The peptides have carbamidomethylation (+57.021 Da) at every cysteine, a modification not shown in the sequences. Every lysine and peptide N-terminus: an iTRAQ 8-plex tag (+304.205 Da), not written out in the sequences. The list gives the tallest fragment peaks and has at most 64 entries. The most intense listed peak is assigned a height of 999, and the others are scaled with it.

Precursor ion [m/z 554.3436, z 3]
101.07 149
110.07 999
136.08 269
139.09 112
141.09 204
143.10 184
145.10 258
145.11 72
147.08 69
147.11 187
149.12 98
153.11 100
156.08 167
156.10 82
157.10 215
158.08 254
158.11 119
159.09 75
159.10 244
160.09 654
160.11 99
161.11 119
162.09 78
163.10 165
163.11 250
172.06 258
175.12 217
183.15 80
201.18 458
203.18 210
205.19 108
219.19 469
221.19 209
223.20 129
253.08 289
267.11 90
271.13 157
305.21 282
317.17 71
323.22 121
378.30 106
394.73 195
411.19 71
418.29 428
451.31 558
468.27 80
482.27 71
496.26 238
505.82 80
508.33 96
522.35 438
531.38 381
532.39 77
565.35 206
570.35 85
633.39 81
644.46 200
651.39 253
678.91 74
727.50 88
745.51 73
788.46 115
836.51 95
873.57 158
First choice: LLITQHEAK (confident)
PTMs: only the fixed ones
Chemical formula: C61[13C]14H129N19[15N]2O20
Precursor error: -2.6 ppm
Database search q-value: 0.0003
From protein: Kinesin-like protein (C7M84_001927, A0A423TSE4)
Precursor neutral mass: 1660.009 Da
Identified fragments:
101.07 149 immonium Q
110.07 999 immonium H
136.08 269 none
139.09 112 none
141.09 204 none
143.10 184 none
145.10 258 none
145.11 72 none
147.08 69 none
147.11 187 none
149.12 98 none
153.11 100 none
156.08 167 none
156.10 82 none
157.10 215 none
158.08 254 none
158.11 119 none
159.09 75 none
159.10 244 none
160.09 654 none
160.11 99 none
161.11 119 none
162.09 78 none
163.10 165 none
163.11 250 none
172.06 258 none
175.12 217 none
183.15 80 none
201.18 458 none
203.18 210 none
205.19 108 none
219.19 469 none
221.19 209 none
223.20 129 none
253.08 289 none
267.11 90 none
271.13 157 none
305.21 282 none
317.17 71 none
323.22 121 none
378.30 106 none
394.73 195 y(4)²⁺
411.19 71 none
418.29 428 b(1)
451.31 558 y(1)
468.27 80 none
482.27 71 none
496.26 238 none
505.82 80 b(6)²⁺
508.33 96 none
522.35 438 y(2)
531.38 381 b(2)
532.39 77 none
565.35 206 none
570.35 85 none
633.39 81 y(3)-H2O
644.46 200 b(3)
651.39 253 y(3)
678.91 74 none
727.50 88 b(4)-H2O
745.51 73 b(4)
788.46 115 y(4)
836.51 95 none
873.57 158 b(5)

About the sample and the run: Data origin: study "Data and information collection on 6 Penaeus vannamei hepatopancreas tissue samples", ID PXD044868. Sample from Penaeus vannamei. Shrimp (Penaeus vannamei) were injected with dsRNA against interferon regulatory factor (PvIRF) or control EGFP dsRNA, then infected with white spot syndrome virus 12 h later. Hepatopancreas was collected 12 h after infection, pooled into three subgroups per group, and profiled by iTRAQ quantitative proteomics. Proteins were digested with trypsin. Note that the instrument was Q Exactive HF.